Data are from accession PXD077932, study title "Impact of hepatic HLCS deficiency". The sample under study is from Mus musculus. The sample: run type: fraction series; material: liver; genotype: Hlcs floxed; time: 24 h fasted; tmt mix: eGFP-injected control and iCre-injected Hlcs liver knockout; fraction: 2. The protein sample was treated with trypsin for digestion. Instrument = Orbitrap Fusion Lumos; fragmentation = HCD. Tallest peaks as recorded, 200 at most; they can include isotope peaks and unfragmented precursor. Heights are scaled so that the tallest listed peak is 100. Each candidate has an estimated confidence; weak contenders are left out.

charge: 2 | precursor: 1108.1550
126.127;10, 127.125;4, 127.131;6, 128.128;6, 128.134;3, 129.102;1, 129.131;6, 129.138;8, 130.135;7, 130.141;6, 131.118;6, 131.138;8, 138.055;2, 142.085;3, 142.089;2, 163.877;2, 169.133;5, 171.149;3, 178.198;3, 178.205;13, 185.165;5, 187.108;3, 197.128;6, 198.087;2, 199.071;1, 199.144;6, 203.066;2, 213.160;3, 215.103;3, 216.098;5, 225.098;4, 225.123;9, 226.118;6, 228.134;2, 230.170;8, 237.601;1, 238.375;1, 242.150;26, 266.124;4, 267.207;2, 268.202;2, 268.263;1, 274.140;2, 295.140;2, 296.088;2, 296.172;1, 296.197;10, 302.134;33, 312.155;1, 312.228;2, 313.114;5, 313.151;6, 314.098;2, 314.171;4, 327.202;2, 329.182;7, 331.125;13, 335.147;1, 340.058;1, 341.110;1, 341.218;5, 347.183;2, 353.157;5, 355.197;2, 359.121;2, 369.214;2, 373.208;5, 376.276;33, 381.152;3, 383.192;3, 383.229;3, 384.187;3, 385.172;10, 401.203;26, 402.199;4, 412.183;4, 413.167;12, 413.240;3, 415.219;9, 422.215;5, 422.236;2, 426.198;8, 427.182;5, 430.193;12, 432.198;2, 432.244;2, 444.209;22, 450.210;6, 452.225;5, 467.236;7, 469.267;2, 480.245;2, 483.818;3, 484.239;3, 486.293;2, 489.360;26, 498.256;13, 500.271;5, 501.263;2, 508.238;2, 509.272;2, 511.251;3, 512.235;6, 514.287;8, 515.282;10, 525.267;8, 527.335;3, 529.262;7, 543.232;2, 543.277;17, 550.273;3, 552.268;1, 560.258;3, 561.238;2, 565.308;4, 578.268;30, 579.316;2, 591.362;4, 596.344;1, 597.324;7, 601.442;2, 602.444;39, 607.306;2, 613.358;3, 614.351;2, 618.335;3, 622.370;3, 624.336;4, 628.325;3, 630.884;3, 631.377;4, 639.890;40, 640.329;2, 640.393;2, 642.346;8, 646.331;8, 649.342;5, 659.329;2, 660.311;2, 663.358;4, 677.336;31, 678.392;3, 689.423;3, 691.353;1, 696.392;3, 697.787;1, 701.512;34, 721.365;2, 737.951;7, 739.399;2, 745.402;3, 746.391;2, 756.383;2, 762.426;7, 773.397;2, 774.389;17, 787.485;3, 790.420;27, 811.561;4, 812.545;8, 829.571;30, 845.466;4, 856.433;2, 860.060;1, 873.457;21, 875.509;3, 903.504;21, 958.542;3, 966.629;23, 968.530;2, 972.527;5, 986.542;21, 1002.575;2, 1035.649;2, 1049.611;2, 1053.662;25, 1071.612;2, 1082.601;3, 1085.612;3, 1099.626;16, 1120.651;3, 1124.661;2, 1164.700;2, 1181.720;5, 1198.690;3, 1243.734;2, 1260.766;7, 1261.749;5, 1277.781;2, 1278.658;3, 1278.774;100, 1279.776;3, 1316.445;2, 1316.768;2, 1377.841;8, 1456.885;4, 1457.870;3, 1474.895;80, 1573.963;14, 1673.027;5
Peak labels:
- 376.276: y(1) +K[TMT6plex]
- 489.360: y(2) +I
- 602.444: y(3) +L
- 701.512: y(4) +V
- 829.571: y(5) +Q
- 966.629: y(6) +H
- 1053.662: y(7) +S
- 1181.720: y(8) +Q
- 1278.774: y(9) +P
- 639.890: y(9)++
- 1377.841: y(10) +V
- 689.423: y(10)++
- 1474.895: y(11) +P
- 737.951: y(11)++
- 1573.963: y(12) +V
- 787.485: y(12)++
- 1673.027: y(13) +V
- 242.150: b(2) +LQ
- 329.182: b(3) +S
- 444.209: b(4) +D
- 543.277: b(5) +V
- 642.346: b(6) +V
- 812.545: y(5)-NH3
- 1035.649: y(7)-H2O
- 1164.700: y(8)-NH3
- 1260.766: y(9)-H2O
- 1261.749: y(9)-NH3
- 630.884: y(9)-H2O++
- 631.377: y(9)-NH3++
- 1456.885: y(11)-H2O
- 1457.870: y(11)-NH3
- 225.123: b(2)-NH3
- 312.155: b(3)-NH3
- 426.198: b(4)-H2O
- 427.182: b(4)-NH3
- 525.267: b(5)-H2O
- 624.336: b(6)-H2O
- 515.282: a(5)
- 614.351: a(6)
- 169.133: internal VP-CO
- 171.149: internal VV-CO
- 185.165: internal VL-CO
- 187.108: internal DV-CO
- 197.128: internal VP
- 198.087: internal QS-H2O
- 199.144: internal VV
- 203.066: internal SD
- 213.160: internal VL
- 215.103: internal DV
- 216.098: internal QS
- 225.098: internal SH
- 226.118: internal PQ
- 228.134: internal QV
- 266.124: internal HQ
- 295.140: internal PQS-H2O
- 296.197: internal VVP
- 302.134: internal SDV
- 313.114: internal QSD-H2O
- 313.151: internal PQS
- 314.171: internal DVV
- 331.125: internal QSD
- 335.147: internal QSH-H2O
- 341.218: internal QVL
- 353.157: internal QSH
- 401.203: internal SDVV
- 413.240: internal DVVV
- 422.236: internal PVPQ
- 430.193: internal QSDV
- 450.210: internal PQSH
- 452.225: internal SHQV
- 509.272: internal PVPQS
- 578.268: internal PQSHQ
- 646.331: internal PVPQSH
- 677.336: internal PQSHQV
- 230.170: intact tag
- 126.127: tag reporter
- 127.125: tag reporter
- 127.131: tag reporter
- 128.128: tag reporter
- 128.134: tag reporter
- 129.131: tag reporter
- 129.138: tag reporter
- 130.135: tag reporter
- 130.141: tag reporter
- 131.138: tag reporter
- 640.393: y(9)++ 13C
- 1279.776: y(9) 13C
Top hit: LQSDVVVPVPQSHQVLIK[TMT6plex]
Confidence: 0.99
Next best: none in contention
Formula: C98[13C]4H172N25[15N]O28 | Calculated monoisotopic mass: 2214.2939 Da | Precursor error: +0.7 ppm | Bonds covered: 16 of 17 | Protein match: Quinone oxidoreductase (Cryz, P47199) | Organism: Mus musculus | Residues whose order the peaks leave open: L1-Q2